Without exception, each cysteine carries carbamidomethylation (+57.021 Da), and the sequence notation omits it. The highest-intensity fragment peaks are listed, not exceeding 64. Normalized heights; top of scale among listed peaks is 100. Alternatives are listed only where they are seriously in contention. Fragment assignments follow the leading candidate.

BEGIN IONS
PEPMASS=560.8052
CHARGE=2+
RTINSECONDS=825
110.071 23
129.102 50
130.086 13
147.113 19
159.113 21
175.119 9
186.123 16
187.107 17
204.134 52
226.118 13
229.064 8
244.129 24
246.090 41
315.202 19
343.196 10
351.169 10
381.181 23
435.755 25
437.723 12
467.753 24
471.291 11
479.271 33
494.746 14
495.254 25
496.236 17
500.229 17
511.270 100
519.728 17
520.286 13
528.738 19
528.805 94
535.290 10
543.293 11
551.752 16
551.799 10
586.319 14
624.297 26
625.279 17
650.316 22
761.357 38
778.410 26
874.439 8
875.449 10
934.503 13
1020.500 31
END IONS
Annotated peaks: 147.113 (y(1) +K) | 204.134 (y(2) +G) | 351.169 (y(3) +M[+15.9949]) | 535.290 (y(5) +LA) | 650.316 (y(6) +D) | 778.410 (y(7) +K) | 934.503 (y(9) +GV) | 467.753 (y(9)++) | 511.270 (y(10)++ +S) | 187.107 (b(2) +VS) | 244.129 (b(3) +G) | 343.196 (b(4) +V) | 471.291 (b(5) +K) | 586.319 (b(6) +D) | 129.102 (y(1)-H2O) | 130.086 (y(1)-NH3) | 186.123 (y(2)-H2O) | 435.755 (y(9)-CH4SO++) | 479.271 (y(10)-CH4SO++) | 226.118 (b(3)-H2O) | 159.113 (a(2)) | 315.202 (a(4)) | 528.805 (prec-CH4SO++) | 551.799 (prec-H2O++)
Match: VSGVKDLAM[+15.9949]GK
Probability: 99%
Molecular formula: C47H85N13O16S
Calculated mass: 1119.5958 Da
Bond coverage: 9 of 10
Neutral mass: 1119.596 Da
Residues whose order the peaks leave open: L7-A8
Looks chimeric with: MNLHEYQGK, charge 2, m/z 560.27; its peaks: 246.090 (b(2)) | 495.254 (y(4)) | 496.236 (b(4)) | 624.297 (y(5)) | 625.279 (b(5)) | 761.357 (y(6)) | 874.439 (y(7))

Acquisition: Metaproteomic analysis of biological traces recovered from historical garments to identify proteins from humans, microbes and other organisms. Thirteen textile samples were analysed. Sample conditions: material: biological traces on historical clothing; extract: SDS-PAGE single band, trypsin digest. Protein cleavage by trypsin. The measurements were made on Orbitrap Astral.